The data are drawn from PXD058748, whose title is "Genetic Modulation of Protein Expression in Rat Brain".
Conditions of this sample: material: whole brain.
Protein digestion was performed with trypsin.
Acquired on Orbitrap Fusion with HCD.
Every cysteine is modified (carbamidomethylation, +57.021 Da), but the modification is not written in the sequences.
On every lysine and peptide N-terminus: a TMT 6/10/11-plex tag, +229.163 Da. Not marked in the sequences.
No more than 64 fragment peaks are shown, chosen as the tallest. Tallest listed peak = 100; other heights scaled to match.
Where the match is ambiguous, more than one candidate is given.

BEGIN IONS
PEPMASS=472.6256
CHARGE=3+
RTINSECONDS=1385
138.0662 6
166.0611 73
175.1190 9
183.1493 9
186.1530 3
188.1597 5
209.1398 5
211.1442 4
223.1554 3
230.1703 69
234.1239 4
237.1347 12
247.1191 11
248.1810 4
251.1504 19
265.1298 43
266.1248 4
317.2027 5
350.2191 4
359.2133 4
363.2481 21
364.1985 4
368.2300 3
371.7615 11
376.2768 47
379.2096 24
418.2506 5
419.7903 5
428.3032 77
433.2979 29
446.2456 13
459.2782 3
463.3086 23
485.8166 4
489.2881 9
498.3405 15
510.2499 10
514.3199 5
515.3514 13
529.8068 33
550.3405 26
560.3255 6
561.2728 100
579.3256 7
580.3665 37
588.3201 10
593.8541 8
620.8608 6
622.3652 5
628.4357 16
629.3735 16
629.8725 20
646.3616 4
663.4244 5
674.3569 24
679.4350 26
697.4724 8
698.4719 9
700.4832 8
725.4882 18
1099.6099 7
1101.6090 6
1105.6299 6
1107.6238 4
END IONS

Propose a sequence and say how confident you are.
SEDLPLRK, probability 99%

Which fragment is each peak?
mz,ion
230.1703,cleaved tag
317.2027,b1
363.2481,y4-NH3(2+)
371.7615,y4(2+)
376.2768,y1
418.2506,a2
419.7903,y5-NH3(2+)
428.3032,y5(2+)
446.2456,b2
485.8166,y6(2+)
515.3514,y2-NH3
550.3405,y7(2+)
561.2728,b3
628.4357,y3-NH3
646.3616,a4
674.3569,b4
725.4882,y4-NH3

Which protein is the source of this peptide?
Extended synaptotagmin-1 (Esyt1, Q9Z1X1), residues 796 to 803.

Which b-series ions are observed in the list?
b1, b2, b3 and b4.